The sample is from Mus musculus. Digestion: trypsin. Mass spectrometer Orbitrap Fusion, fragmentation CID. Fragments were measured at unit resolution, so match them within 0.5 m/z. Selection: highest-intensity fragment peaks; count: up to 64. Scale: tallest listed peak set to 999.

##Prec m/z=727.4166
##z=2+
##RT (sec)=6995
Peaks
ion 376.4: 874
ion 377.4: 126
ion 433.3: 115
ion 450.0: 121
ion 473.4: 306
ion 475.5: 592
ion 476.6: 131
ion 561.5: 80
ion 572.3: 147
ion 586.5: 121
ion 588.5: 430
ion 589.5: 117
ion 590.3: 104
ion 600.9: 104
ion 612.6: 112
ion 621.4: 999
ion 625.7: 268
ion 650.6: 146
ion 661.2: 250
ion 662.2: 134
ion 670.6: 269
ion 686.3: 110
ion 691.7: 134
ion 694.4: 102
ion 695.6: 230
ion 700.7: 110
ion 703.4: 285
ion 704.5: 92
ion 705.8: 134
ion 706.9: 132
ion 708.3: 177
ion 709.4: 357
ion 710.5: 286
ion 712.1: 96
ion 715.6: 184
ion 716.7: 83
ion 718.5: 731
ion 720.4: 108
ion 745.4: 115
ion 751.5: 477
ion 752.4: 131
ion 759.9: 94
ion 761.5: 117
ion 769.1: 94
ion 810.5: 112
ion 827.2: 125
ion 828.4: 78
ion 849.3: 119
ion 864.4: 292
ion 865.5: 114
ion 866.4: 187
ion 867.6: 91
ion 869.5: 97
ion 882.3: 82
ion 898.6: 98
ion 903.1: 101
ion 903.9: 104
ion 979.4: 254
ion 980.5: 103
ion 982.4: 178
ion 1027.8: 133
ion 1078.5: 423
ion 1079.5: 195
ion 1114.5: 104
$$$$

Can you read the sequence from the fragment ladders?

The neutral mass is 1452.819 Da for the 2+ precursor at m/z 727.4166.

The y ladder begins at 19.018 (water plus a proton) and is read from the C-terminus:
y1 376.4: +357.4 = K(+229.16)
y2 475.5: +99.1 = V
y3 588.5: +113.0 = L/I
y4 751.5: +163.0 = Y
y5 864.4: +112.9 = L/I
y6 1027.8: +163.4 = Y
y7 1114.5: +86.7 = S
Mass difference, last y ion to MH+: 339.3 = residues not identified by this step

Take a proton (1.007) as the start and read the b series from the N-terminus:
b 703.4: +702.4 = residues not identified by this step
b 866.4: +163.0 = Y
b 979.4: +113.0 = L/I
b 1078.5: +99.1 = V
From the last b ion to the whole peptide (MH+ - H2O): 357.3 = K(+229.16)

The steps fix [339.3 Da]SYLYLVK(tmt), where a mass stands for residues that they leave open. Read L as L or I.

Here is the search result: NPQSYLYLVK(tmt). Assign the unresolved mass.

339.3 Da is NPQ, whose residues add up to 339.154.
Whole peptide: calculated 1452.818 Da, measured 1452.819.

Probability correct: 99%
Peak annotations: y1 = 376.4, y2 = 475.5, y3 = 588.5, y4 = 751.5, y5 = 864.4, y6 = 1027.8, y7 = 1114.5, y9²⁺ = 670.6, b6 = 703.4, b7 = 866.4, b8 = 979.4, b9 = 1078.5, b5-H2O = 572.3, b6-NH3 = 686.3, b7-NH3 = 849.3, p-H2O²⁺ = 718.5, y1 isotope = 377.4, y2 isotope = 476.6, y3 isotope = 589.5, b6 isotope = 704.5, y4 isotope = 752.4, y5 isotope = 865.5, b7 isotope = 867.6, b8 isotope = 980.5, b9 isotope = 1079.5